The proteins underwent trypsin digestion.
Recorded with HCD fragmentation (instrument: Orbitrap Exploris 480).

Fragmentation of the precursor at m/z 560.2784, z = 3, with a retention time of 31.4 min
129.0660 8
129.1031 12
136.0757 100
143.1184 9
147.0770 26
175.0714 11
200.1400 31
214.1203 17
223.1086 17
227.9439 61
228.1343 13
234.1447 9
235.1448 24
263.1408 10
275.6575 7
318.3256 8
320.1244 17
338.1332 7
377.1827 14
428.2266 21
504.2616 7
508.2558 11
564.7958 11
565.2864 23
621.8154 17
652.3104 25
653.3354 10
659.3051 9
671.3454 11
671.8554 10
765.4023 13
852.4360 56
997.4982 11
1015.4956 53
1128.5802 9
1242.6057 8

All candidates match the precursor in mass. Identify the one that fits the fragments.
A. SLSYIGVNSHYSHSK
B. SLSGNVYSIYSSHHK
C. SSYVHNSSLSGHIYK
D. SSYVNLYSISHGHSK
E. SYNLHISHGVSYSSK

D.

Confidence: 99%
Ion assignments:
129.1031 y1-H2O
136.0757 Y immonium
147.0770 a2
175.0714 b2
200.1400 int NL-CO
214.1203 int VN
228.1343 int NL
234.1447 y2
235.1448 int YV-CO
263.1408 int YV
320.1244 b3-H2O
338.1332 b3
377.1827 int YVN
428.2266 y4
508.2558 y9++
564.7958 y10++
565.2864 y5
621.8154 y11++
652.3104 y6
671.3454 y12++
765.4023 y7
852.4360 y8
997.4982 y9-H2O
1015.4956 y9
1128.5802 y10
1242.6057 y11